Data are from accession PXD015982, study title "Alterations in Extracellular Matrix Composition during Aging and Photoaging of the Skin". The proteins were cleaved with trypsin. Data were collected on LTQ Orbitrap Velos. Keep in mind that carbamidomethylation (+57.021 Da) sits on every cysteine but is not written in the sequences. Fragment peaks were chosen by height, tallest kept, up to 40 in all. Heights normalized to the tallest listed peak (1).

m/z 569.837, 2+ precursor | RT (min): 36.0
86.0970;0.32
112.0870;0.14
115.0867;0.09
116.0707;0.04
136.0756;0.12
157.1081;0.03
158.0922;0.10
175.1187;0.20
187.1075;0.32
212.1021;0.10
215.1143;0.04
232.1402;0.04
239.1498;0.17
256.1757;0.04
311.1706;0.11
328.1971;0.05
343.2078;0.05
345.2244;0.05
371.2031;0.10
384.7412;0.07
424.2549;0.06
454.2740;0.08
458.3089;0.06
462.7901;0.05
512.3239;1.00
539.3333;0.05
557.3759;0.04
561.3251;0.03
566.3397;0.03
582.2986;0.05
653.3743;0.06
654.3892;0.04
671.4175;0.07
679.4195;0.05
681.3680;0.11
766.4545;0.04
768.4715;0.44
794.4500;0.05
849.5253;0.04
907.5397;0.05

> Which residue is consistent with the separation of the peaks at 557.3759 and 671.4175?
The gap is 114.0416, which matches asparagine (N), residue mass 114.0429.

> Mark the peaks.
| m/z | ion |
|---|---|
| 175.1187 | y(1) |
| 232.1402 | y(2) |
| 345.2244 | y(3) |
| 458.3089 | y(4) |
| 557.3759 | y(5) |
| 671.4175 | y(6) |
| 768.4715 | y(7) |
| 384.7412 | y(7)++ |
| 462.7901 | y(8)++ |
| 512.3239 | y(9)++ |
| 371.2031 | b(3) |
| 582.2986 | b(5) |
| 681.3680 | b(6) |
| 794.4500 | b(7) |
| 907.5397 | b(8) |
| 454.2740 | b(8)++ |
| 157.1081 | y(1)-H2O |
| 158.0922 | y(1)-NH3 |
| 215.1143 | y(2)-NH3 |
| 328.1971 | y(3)-NH3 |
| 654.3892 | y(6)-NH3 |
| 187.1075 | a(2) |
| 343.2078 | a(3) |
| 653.3743 | a(6) |
| 766.4545 | a(7) |
| 561.3251 | p-NH3++ |
| 212.1021 | int(PN) |
| 256.1757 | int(VR) |
| 311.1706 | int(PNV) |
| 424.2549 | int(PNVI) |
| 86.0970 | imm(L/I) |
| 112.0870 | imm(R-NH3) |

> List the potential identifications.
* DVRPNVILGR - 0.99

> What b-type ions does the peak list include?
b3, b5, b6, b7 and b8.

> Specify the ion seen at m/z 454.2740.
For m/z 454.2740, the assignment is b(8)++: the first 8 residues (DVRPNVIL), charge 2+.

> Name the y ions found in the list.
y1, y2, y3, y4, y5, y6, y7, y8 and y9.

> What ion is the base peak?
The identity of the m/z 512.3239 peak is y(9)++: the last 9 residues (VRPNVILGR), charge 2+.